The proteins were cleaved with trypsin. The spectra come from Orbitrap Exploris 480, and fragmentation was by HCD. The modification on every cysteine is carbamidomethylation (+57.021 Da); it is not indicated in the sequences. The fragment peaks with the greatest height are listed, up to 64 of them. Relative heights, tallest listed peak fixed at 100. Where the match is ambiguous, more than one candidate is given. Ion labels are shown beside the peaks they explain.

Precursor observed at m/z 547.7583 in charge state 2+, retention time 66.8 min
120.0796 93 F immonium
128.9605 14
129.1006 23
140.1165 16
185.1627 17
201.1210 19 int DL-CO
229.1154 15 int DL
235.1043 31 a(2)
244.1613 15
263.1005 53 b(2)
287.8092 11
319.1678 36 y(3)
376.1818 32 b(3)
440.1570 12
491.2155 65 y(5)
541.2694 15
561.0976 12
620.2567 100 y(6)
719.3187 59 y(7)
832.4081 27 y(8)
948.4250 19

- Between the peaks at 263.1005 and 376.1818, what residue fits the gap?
  The two peaks differ by 113.0813; this matches leucine or isoleucine (L/I), residue mass 113.0841.

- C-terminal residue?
  Residue: arginine (R).

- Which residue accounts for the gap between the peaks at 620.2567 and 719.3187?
  The gap comes to 99.0620. The residue that fits is valine (V), residue mass 99.0684.

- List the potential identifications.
  FDLVEGDGSR
Confidence: 99%

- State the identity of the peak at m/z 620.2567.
  You are looking at y(6) at m/z 620.2567, which corresponds to the last 6 residues (EGDGSR), charge 1+.